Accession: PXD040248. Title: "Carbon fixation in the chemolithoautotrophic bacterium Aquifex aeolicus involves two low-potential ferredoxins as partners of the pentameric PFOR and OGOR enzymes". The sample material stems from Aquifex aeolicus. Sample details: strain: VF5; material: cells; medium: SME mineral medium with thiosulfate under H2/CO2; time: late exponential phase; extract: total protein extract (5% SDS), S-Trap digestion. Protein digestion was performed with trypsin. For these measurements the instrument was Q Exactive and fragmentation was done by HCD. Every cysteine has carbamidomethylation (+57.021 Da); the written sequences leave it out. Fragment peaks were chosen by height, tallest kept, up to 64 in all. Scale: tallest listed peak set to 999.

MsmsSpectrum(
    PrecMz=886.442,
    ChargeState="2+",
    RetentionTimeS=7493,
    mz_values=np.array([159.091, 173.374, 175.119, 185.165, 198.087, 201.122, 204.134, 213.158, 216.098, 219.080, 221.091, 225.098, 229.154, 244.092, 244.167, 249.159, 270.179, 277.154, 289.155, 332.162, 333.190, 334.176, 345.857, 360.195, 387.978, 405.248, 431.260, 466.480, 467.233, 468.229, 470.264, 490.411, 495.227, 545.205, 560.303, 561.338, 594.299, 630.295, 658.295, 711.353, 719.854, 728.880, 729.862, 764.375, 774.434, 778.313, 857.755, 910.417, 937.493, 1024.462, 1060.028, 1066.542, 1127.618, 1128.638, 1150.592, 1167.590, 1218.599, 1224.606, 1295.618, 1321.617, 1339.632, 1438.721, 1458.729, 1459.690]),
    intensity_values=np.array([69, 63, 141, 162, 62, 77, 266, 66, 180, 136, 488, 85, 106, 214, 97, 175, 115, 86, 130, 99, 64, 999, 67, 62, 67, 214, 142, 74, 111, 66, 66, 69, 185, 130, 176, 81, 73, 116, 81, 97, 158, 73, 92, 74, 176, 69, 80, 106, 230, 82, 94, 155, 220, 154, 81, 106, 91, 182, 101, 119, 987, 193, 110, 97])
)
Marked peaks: y2 at 204.134; y4 at 431.260; y5 at 560.303; y7 at 774.434; y8 at 937.493; y9 at 1066.542; y10 at 1167.590; y11 at 1224.606; y12 at 1339.632; y13²⁺ at 719.854; b2 at 221.091; b3 at 334.176; y12-H2O at 1321.617; internal LV-CO at 185.165; internal LV at 213.158; internal GLV at 270.179
Proposed peptides: {"YGLVDGTEYTLEQVGK": 0.99}
Intensity explained: 47%
Bond coverage: 11 of 15
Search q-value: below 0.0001
Protein: RNA polymerase sigma factor SigA (rpoD, O67464)
Residues: 526-541
Species: Aquifex aeolicus
Order not shown by the fragments: Y1-G2, T10-L11, Q13-V14, G15-K16